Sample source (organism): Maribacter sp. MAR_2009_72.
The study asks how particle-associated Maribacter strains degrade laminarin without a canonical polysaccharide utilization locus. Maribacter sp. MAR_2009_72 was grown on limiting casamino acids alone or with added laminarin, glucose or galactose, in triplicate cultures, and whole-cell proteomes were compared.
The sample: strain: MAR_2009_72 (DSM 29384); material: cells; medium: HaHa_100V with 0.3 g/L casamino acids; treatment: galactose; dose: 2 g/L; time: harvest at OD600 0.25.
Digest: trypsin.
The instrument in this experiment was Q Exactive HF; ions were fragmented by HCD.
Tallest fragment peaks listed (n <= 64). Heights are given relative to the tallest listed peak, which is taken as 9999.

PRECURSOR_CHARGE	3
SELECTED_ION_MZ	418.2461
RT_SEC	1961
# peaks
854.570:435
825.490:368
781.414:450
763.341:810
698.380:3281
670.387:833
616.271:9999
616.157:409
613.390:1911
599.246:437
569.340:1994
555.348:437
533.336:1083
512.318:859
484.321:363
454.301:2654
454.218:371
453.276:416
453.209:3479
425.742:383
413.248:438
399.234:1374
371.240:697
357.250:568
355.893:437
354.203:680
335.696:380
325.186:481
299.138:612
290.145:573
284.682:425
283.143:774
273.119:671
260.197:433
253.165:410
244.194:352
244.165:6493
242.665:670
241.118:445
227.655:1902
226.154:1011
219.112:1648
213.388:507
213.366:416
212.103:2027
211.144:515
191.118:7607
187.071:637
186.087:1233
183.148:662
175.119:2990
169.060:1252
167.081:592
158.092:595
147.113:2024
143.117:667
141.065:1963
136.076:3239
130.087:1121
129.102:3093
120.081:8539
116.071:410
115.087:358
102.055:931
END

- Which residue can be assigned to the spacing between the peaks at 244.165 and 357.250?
  The distance between the peaks is 113.085, which fits the residue mass of leucine or isoleucine (L/I), 113.084.

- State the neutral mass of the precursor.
  1251.716 Da = 3 × (m/z − 1.00728).

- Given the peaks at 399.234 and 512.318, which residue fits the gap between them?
  The gap is 113.084, which matches leucine or isoleucine (L/I), residue mass 113.084.

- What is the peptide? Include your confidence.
  LRELGETPLPK, probability 0.99

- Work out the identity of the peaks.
  y1 +K (147.11), y2 +P (244.17), y3 +L (357.25), y4 +P (454.30), y4²⁺ (227.66), y5 +T (555.35), b3 +LRE (399.23), b4 +L (512.32), b5 +G (569.34), b6 +E (698.38), y1-H2O (129.10), y1-NH3 (130.09), y2-H2O (226.15), b2-NH3 (253.17), b3-H2O²⁺ (191.12), b7-H2O (781.41), a3 (371.24), a4 (484.32), a6 (670.39), Imm-E (102.06)

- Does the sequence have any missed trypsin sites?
  After R2; 1 in total.

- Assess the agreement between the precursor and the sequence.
  The m/z calculates to 418.2468, so the error is -1.8 ppm.

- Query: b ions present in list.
  b3, b4, b5 and b6.

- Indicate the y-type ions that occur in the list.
  y1, y2, y3, y4 and y5.